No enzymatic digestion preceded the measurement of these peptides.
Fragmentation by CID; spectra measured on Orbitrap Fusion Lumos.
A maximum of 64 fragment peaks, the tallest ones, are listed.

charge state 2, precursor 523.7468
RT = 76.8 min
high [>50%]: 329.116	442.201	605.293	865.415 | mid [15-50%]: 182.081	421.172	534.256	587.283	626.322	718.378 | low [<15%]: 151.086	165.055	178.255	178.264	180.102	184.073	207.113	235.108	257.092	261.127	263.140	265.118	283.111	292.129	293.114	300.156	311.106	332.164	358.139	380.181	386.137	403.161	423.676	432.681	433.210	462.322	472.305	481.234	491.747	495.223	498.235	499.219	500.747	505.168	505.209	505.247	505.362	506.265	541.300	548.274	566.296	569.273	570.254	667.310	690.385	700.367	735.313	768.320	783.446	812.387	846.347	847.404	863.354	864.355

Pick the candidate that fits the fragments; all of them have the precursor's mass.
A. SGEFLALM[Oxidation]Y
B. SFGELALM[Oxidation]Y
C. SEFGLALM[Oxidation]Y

Selected: B, SFGELALM[Oxidation]Y. Match counts for b and y ions: 9 for A, 12 for B and 9 for C.

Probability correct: 99%
Annotated peaks: 182.081 (y1); 207.113 (a2); 235.108 (b2); 261.127 (int(LM[Oxidation])); 265.118 (y2-CH4SO); 292.129 (b3); 300.156 (int(GEL)); 311.106 (y2-H2O); 329.116 (y2); 332.164 (int(ALM[Oxidation])); 403.161 (b4-H2O); 421.172 (b4); 442.201 (y3); 491.747 (prec-CH4SO++); 534.256 (b5); 587.283 (b6-H2O); 605.293 (b6); 626.322 (y5); 690.385 (a7); 700.367 (b7-H2O); 718.378 (b7); 812.387 (y7); 847.404 (b8-H2O); 865.415 (b8)